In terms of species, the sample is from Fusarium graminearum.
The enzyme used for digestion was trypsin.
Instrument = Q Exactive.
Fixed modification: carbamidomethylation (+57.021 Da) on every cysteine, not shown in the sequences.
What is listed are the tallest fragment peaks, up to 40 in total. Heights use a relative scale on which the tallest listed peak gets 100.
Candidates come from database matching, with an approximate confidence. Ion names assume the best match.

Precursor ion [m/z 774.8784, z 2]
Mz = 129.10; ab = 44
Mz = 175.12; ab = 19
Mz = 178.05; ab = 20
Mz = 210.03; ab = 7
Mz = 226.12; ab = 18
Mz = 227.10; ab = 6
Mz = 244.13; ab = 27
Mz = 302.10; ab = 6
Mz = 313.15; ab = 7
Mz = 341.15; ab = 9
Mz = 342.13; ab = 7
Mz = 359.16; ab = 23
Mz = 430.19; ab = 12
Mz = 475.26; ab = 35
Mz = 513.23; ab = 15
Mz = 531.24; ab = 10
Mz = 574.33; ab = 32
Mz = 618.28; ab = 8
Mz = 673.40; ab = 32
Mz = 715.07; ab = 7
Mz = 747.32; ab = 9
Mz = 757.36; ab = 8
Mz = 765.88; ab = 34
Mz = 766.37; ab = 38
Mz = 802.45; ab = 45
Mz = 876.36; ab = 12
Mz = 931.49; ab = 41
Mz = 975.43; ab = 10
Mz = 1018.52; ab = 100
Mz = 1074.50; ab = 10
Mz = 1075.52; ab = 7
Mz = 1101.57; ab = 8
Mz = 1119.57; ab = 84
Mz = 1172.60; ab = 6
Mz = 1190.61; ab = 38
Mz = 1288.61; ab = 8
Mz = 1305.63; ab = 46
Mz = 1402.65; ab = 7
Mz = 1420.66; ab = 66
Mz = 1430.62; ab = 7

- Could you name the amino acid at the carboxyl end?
  Arginine, R.

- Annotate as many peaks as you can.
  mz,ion
175.12,y1 +R
475.26,y4 +SNV
574.33,y5 +V
673.40,y6 +V
802.45,y7 +E
931.49,y8 +E
1018.52,y9 +S
1119.57,y10 +T
1190.61,y11 +A
1305.63,y12 +D
1420.66,y13 +D
244.13,b2 +KD
359.16,b3 +D
430.19,b4 +A
531.24,b5 +T
618.28,b6 +S
747.32,b7 +E
876.36,b8 +E
975.43,b9 +V
1074.50,b10 +V
1172.60,y11-H2O
1288.61,y12-NH3
1402.65,y13-H2O
226.12,b2-H2O
227.10,b2-NH3
341.15,b3-H2O
342.13,b3-NH3
513.23,b5-H2O
765.88,precursor-H2O++
766.37,precursor-NH3++
302.10,internal DDA

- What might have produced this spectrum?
  KDDATSEEVVSNVR (0.99)